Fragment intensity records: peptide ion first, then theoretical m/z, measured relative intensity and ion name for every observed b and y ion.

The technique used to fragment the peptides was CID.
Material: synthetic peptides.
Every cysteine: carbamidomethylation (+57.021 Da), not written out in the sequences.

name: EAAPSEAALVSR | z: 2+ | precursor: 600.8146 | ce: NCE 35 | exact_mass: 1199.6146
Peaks
175.119 [10] y1
201.087 [30] b2
262.151 [370] y2
272.124 [90] b3
361.219 [270] y3
456.209 [80] b5
465.256 [999] y9++
474.303 [210] y4
500.775 [360] y10++
545.341 [170] y5
585.251 [20] b6
616.378 [240] y6
656.289 [20] b7
727.326 [20] b8
745.420 [70] y7
832.452 [40] y8
840.410 [40] b9
929.505 [549] y9
939.478 [60] b10
1000.542 [60] y10

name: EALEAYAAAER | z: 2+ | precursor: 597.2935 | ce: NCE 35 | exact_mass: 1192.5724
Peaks
175.119 [20] y1
201.087 [50] b2
304.162 [150] y2
314.171 [180] b3
340.672 [10] y6++
375.199 [390] y3
376.190 [80] y7++
440.712 [40] y8++
443.214 [120] b4
446.236 [559] y4
497.254 [270] y9++
514.251 [160] b5
517.273 [829] y5
532.772 [180] y10++
677.314 [180] b6
680.336 [999] y6
748.351 [180] b7
751.373 [809] y7
819.388 [140] b8
880.416 [410] y8
890.425 [80] b9
993.500 [130] y9
1019.468 [40] b10

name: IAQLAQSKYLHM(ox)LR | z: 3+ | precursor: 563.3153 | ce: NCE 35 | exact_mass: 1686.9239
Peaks
175.119 [10] y1
185.128 [90] b2
286.652 [30] y4++
288.203 [30] y2
313.187 [170] b3
343.194 [30] y5++
424.726 [60] y6++
426.271 [60] b4
435.238 [60] y3
488.773 [60] y7++
497.308 [60] b5
502.282 [260] b9++
532.289 [110] y8++
572.297 [160] y4
596.319 [100] y9++
625.367 [20] b6
627.354 [40] b11++
631.837 [729] y10++
685.381 [50] y5
688.379 [819] y11++
700.871 [10] b12++
712.399 [50] b7
752.409 [999] y12++
757.413 [30] b13++
787.927 [609] y13++
840.494 [30] b8
848.445 [50] y6
1003.557 [60] b9
1116.641 [10] b10

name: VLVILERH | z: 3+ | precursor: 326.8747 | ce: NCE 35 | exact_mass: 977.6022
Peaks
156.077 [20] y1
213.160 [250] b2
277.656 [20] y4++
312.228 [30] b3
383.732 [999] y6++
412.274 [10] b7++
440.274 [420] y7++
441.220 [40] y3
554.305 [80] y4

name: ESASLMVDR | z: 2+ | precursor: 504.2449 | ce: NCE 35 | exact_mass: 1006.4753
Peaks
175.119 [120] y1
217.082 [370] b2
260.631 [60] y4++
288.119 [679] b3
290.146 [410] y2
360.689 [20] y6++
375.151 [60] b4
389.214 [669] y3
396.208 [80] y7++
439.724 [20] y8++
488.235 [90] b5
520.255 [999] y4
619.276 [30] b6
633.339 [310] y5
718.344 [20] b7
720.371 [120] y6
791.408 [280] y7
833.371 [50] b8
878.440 [30] y8

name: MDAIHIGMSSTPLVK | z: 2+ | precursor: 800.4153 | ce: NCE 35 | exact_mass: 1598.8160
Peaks
247.075 [20] b2
318.112 [70] b3
431.196 [20] b4
435.204 [20] b8++
456.318 [130] y4
516.792 [10] y10++
557.366 [30] y5
568.255 [260] b5
585.321 [370] y11++
621.286 [10] b12++
641.863 [70] y12++
644.398 [60] y6
677.828 [280] b13++
681.339 [509] b6
727.363 [40] b14++
731.430 [160] y7
734.895 [90] y14++
738.360 [90] b7
862.470 [110] y8
869.401 [110] b8
919.492 [999] y9
956.433 [50] b9
1032.576 [400] y10
1043.465 [20] b10
1144.513 [50] b11
1169.635 [270] y11
1282.719 [10] y12
1354.649 [50] b13
1453.718 [80] b14

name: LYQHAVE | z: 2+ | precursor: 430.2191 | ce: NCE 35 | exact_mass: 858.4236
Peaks
148.060 [340] y1
247.129 [40] y2
277.155 [190] b2
307.158 [20] b5++
318.166 [20] y3
356.692 [250] b6++
405.213 [20] b3
455.225 [40] y4
542.272 [40] b4
583.283 [390] y5
613.309 [90] b5
712.378 [999] b6
746.347 [70] y6

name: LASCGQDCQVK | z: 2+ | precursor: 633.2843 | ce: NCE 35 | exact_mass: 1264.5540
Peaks
185.128 [20] b2
246.181 [40] y2
272.160 [40] b3
374.240 [30] y3
432.191 [40] b4
489.213 [30] b5
497.708 [130] y8++
534.270 [210] y4
541.224 [999] y9++
576.742 [150] y10++
617.271 [30] b6
649.297 [200] y5
732.298 [90] b7
777.356 [120] y6
834.377 [410] y7
892.329 [20] b8
994.408 [120] y8
1020.387 [30] b9
1081.440 [190] y9
1119.456 [120] b10
1152.477 [20] y10

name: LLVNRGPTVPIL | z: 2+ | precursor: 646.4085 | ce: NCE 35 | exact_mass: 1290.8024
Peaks
245.186 [20] y2
342.239 [470] y3
441.307 [30] y4
475.793 [20] b9++
524.319 [100] b10++
533.324 [50] y10++
580.861 [220] b11++
589.866 [60] y11++
596.388 [50] b5
639.408 [10] y6
653.409 [20] b6
696.429 [30] y7
851.510 [40] b8
852.530 [30] y8
950.578 [999] b9
966.573 [30] y9
1047.631 [10] b10
1065.641 [20] y10

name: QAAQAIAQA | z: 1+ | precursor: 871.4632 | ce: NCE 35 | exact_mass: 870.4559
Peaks
271.140 [30] b3
399.199 [20] b4
402.235 [20] y4
470.236 [90] b5
473.272 [40] y5
583.320 [450] b6
601.330 [80] y6
654.357 [490] b7
672.367 [100] y7
743.405 [10] y8
782.416 [999] b8

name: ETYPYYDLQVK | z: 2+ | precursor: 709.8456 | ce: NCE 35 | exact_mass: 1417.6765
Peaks
246.181 [20] y2
374.240 [30] y3
394.161 [40] b3
487.324 [60] y4
513.269 [999] y8++
594.800 [430] y9++
602.351 [280] y5
765.414 [270] y6
817.340 [20] b6
928.477 [100] y7
932.367 [10] b7
1025.530 [779] y8
1188.594 [70] y9
1272.578 [20] b10